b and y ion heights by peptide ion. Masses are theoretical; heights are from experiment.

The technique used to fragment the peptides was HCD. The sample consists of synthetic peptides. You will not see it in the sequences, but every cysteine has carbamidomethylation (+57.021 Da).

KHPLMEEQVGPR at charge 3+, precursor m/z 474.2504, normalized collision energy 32
    329.193 (Intensität 100) y3
    428.262 (Intensität 71) y4
    556.320 (Intensität 33) y5
    266.161 (Intensität 26) b2
    175.119 (Intensität 20) y1
    685.363 (Intensität 20) y6
    476.298 (Intensität 18) b4
    272.172 (Intensität 13) y2
    607.338 (Intensität 13) b5
    814.405 (Intensität 13) y7
    945.446 (Intensität 11) y8
    736.381 (Intensität 10) b6
    993.482 (Intensität 10) b8
    865.424 (Intensität 9) b7
    368.694 (Intensität 7) b6^2
    433.215 (Intensität 7) b7^2
    497.245 (Intensität 6) b8^2
    304.173 (Intensität 5) b5^2
    1058.530 (Intensität 3) y9
    165.100 (Intensität 2) y3^2
    214.634 (Intensität 2) y4^2
    363.214 (Intensität 2) b3
    578.295 (Intensität 2) y10^2
    136.589 (Intensität 1) y2^2

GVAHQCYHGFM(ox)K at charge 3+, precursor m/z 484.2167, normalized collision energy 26
    647.776 (Intensität 100) y10^2
    612.258 (Intensität 69) y9^2
    157.097 (Intensität 42) b2
    498.238 (Intensität 31) y4
    653.282 (Intensität 26) b6
    579.251 (Intensität 22) b10^2
    652.769 (Intensität 22) b11^2
    147.113 (Intensität 18) y1
    543.728 (Intensität 16) y8^2
    477.206 (Intensität 13) b8^2
    505.717 (Intensität 13) b9^2
    318.152 (Intensität 11) y5^2
    635.297 (Intensität 11) y5
    816.346 (Intensität 11) b7
    294.148 (Intensität 9) y2
    365.193 (Intensität 8) b4
    479.699 (Intensität 8) y7^2
    228.134 (Intensität 6) b3
    493.252 (Intensität 6) b5

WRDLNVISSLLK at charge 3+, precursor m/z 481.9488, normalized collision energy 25
    547.345 (Intensität 100) y5
    660.429 (Intensität 58) y6
    784.410 (Intensität 51) b6
    685.342 (Intensität 49) b5
    343.174 (Intensität 11) b5^2
    392.709 (Intensität 11) b6^2
    759.497 (Intensität 9) y7
    330.718 (Intensität 8) y6^2
    460.313 (Intensität 7) y4
    571.299 (Intensität 6) b4
    260.197 (Intensität 4) y2
    147.113 (Intensität 2) y1
    380.252 (Intensität 2) y7^2
    458.215 (Intensität 2) b3
    449.251 (Intensität 1) b7^2
    492.767 (Intensität 1) b8^2
    629.380 (Intensität 1) y11^2
    897.494 (Intensität 1) b7

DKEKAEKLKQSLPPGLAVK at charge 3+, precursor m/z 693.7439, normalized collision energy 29
    681.429 (Intensität 100) y7
    147.113 (Intensität 46) y1
    699.901 (Intensität 37) b12^2
    918.551 (Intensität 24) y17^2
    881.545 (Intensität 21) y9
    1009.604 (Intensität 20) y10
    244.129 (Intensität 18) b2
    244.166 (Intensität 16) y5^2
    535.814 (Intensität 16) b9^2
    643.359 (Intensität 16) b11^2
    584.377 (Intensität 13) y6
    246.181 (Intensität 11) y2
    373.172 (Intensität 11) b3
    317.218 (Intensität 9) y3
    569.353 (Intensität 9) y11^2
    341.218 (Intensität 8) y7^2

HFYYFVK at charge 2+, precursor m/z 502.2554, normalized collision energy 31
    285.135 (Intensität 100) b2
    147.113 (Intensität 98) y1
    611.261 (Intensität 96) b4
    758.330 (Intensität 89) b5
    866.445 (Intensität 67) y6
    719.376 (Intensität 53) y5
    448.198 (Intensität 43) b3
    246.181 (Intensität 42) y2
    393.250 (Intensität 26) y3
    857.398 (Intensität 22) b6
    556.313 (Intensität 16) y4

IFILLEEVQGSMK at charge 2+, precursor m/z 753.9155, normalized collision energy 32
    261.160 (Intensität 100) b2
    374.244 (Intensität 52) b3
    1020.503 (Intensität 51) y9
    907.419 (Intensität 49) y8
    1133.587 (Intensität 40) y10
    1246.671 (Intensität 22) y11
    422.207 (Intensität 19) y4
    778.376 (Intensität 19) y7
    550.265 (Intensität 16) y5
    649.334 (Intensität 15) y6
    487.328 (Intensität 14) b4
    147.113 (Intensität 5) y1
    365.185 (Intensität 5) y3
    278.153 (Intensität 4) y2
    858.497 (Intensität 2) b7
    1393.740 (Intensität 2) y12
    600.412 (Intensität 1) b5

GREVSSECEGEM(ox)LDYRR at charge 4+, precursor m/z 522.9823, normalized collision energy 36
    528.251 (Intensität 100) y8^2
    745.348 (Intensität 72) b7
    592.772 (Intensität 69) y9^2
    247.645 (Intensität 67) y3^2
    616.305 (Intensität 66) b6
    529.273 (Intensität 62) b5
    672.787 (Intensität 62) y10^2
    442.241 (Intensität 51) b4
    494.283 (Intensität 48) y3
    175.119 (Intensität 40) y1
    343.172 (Intensität 36) b3
    435.219 (Intensität 21) y6^2
    214.130 (Intensität 15) b2
    361.701 (Intensität 10) y5^2
    499.740 (Intensität 9) y7^2
    737.308 (Intensität 8) y11^2
    265.140 (Intensität 6) b5^2
    448.861 (Intensität 6) y10^3
    780.825 (Intensität 6) y12^2
    305.159 (Intensität 5) y4^2
    905.378 (Intensität 5) b8
    373.177 (Intensität 2) b7^2

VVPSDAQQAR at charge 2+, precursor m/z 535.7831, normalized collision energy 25
    436.715 (Intensität 100) y8^2
    872.422 (Intensität 11) y8
    199.144 (Intensität 6) b2
    775.369 (Intensität 2) y7
    688.337 (Intensität 1) y6

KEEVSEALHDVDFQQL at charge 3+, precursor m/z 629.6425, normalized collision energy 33
    676.820 (Intensität 100) b12^2
    569.772 (Intensität 38) b10^2
    132.102 (Intensität 29) y1
    260.160 (Intensität 15) y2
    750.354 (Intensität 14) b13^2
    619.307 (Intensität 13) b11^2
    750.870 (Intensität 11) y13^2
    512.259 (Intensität 9) b9^2
    886.452 (Intensität 8) b8
    486.256 (Intensität 7) b4
    814.384 (Intensität 7) b14^2
    258.145 (Intensität 6) b2
    387.187 (Intensität 6) b3
    773.368 (Intensität 4) b7
    573.288 (Intensität 3) b5
    702.330 (Intensität 3) b6
    815.391 (Intensität 3) y14^2
    501.238 (Intensität 2) y8^2
    701.336 (Intensität 2) y12^2
    1023.511 (Intensität 2) b9
    1138.537 (Intensität 1) b10

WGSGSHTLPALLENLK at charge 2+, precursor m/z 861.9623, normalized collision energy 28
    897.540 (Intensität 100) y8
    826.384 (Intensität 54) b8
    1010.624 (Intensität 42) y9
    1111.672 (Intensität 39) y10
    147.113 (Intensität 33) y1
    740.412 (Intensität 30) y14^2
    374.240 (Intensität 28) y3
    768.923 (Intensität 24) y15^2
    612.253 (Intensität 23) b6
    1107.558 (Intensität 23) b11
    616.366 (Intensität 20) y5
    610.825 (Intensität 19) b12^2
    713.300 (Intensität 17) b7
    788.910 (Intensität 17) b15^2
    1220.642 (Intensität 17) b12
    1349.685 (Intensität 17) b13
    260.197 (Intensität 16) y2
    503.282 (Intensität 16) y4
    675.346 (Intensität 16) b13^2
    732.367 (Intensität 16) b14^2
    624.869 (Intensität 15) y11^2
    1248.731 (Intensität 15) y11
    1463.728 (Intensität 12) b14
    554.283 (Intensität 10) b11^2
    994.474 (Intensität 10) b10
    729.451 (Intensität 7) y6
    668.385 (Intensität 6) y12^2

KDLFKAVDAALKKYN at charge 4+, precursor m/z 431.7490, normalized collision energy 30
    546.806 (Intensität 100) y10^2
    404.240 (Intensität 85) y7^2
    461.753 (Intensität 82) y8^2
    511.287 (Intensität 71) y9^2
    552.314 (Intensität 71) y4
    532.631 (Intensität 62) y14^3
    424.219 (Intensität 50) y3
    459.258 (Intensität 47) b8^2
    133.061 (Intensität 41) y1
    504.282 (Intensität 35) b4
    665.398 (Intensität 32) y5
    333.203 (Intensität 26) y5^2
    244.129 (Intensität 24) b2
    357.213 (Intensität 24) b3
    610.854 (Intensität 24) y11^2
    296.124 (Intensität 21) y2
    368.721 (Intensität 21) y6^2
    494.289 (Intensität 18) y13^3
    456.594 (Intensität 15) y12^3
    494.777 (Intensität 15) b9^2
    922.499 (Intensität 15) y8
    341.194 (Intensität 12) y9^3
    407.571 (Intensität 12) y11^3
    632.377 (Intensität 12) b5
    684.388 (Intensität 12) y12^2
    736.435 (Intensität 12) y6
    530.295 (Intensität 9) b10^2
    703.414 (Intensität 9) b6
    807.472 (Intensität 9) y7
    276.661 (Intensität 6) y4^2
    352.211 (Intensität 6) b6^2
    401.745 (Intensität 6) b7^2
    476.957 (Intensität 3) b13^3
    650.885 (Intensität 3) b12^2

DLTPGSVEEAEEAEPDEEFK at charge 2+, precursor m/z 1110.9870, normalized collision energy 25
    946.408 (Intensität 100) y17^2
    764.346 (Intensität 21) y6
    996.931 (Intensität 17) y18^2
    893.389 (Intensität 6) y7
    330.166 (Intensität 5) b3
    964.426 (Intensität 5) y8
    1093.468 (Intensität 5) y9
    229.118 (Intensität 4) b2
    294.181 (Intensität 3) y2
    670.341 (Intensität 3) b7
    999.463 (Intensität 3) b10
    1222.511 (Intensität 3) y10
    1293.548 (Intensität 3) y11
    552.266 (Intensität 2) y4
    571.272 (Intensität 2) b6
    423.224 (Intensität 1) y3
    1328.585 (Intensität 1) b13
    1457.628 (Intensität 1) b14

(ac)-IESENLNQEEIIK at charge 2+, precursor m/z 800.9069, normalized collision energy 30
    873.468 (Intensität 100) y7
    1100.595 (Intensität 54) y9
    147.113 (Intensität 52) y1
    285.145 (Intensität 52) b2
    260.197 (Intensität 37) y2
    986.552 (Intensität 36) y8
    728.346 (Intensität 31) b6
    1316.669 (Intensität 31) y11
    759.425 (Intensität 28) y6
    373.281 (Intensität 25) y3
    502.324 (Intensität 23) y4
    372.177 (Intensität 22) b3
    631.366 (Intensität 21) y5
    501.219 (Intensität 18) b4
    1229.637 (Intensität 17) y10
    615.262 (Intensität 15) b5
    970.448 (Intensität 10) b8
    658.838 (Intensität 4) y11^2
    1099.490 (Intensität 4) b9
    1445.712 (Intensität 4) y12
    723.360 (Intensität 2) y12^2

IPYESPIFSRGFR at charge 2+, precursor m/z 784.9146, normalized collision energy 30
    728.373 (Intensität 100) y12^2
    533.793 (Intensität 49) y9^2
    175.119 (Intensität 27) y1
    503.250 (Intensität 12) b4
    1066.579 (Intensität 10) y9
    211.144 (Intensität 9) b2
    979.547 (Intensität 9) y8
    490.277 (Intensität 7) y8^2
    590.282 (Intensität 7) b5
    598.315 (Intensität 6) y10^2
    679.846 (Intensität 6) y11^2
    379.209 (Intensität 5) y3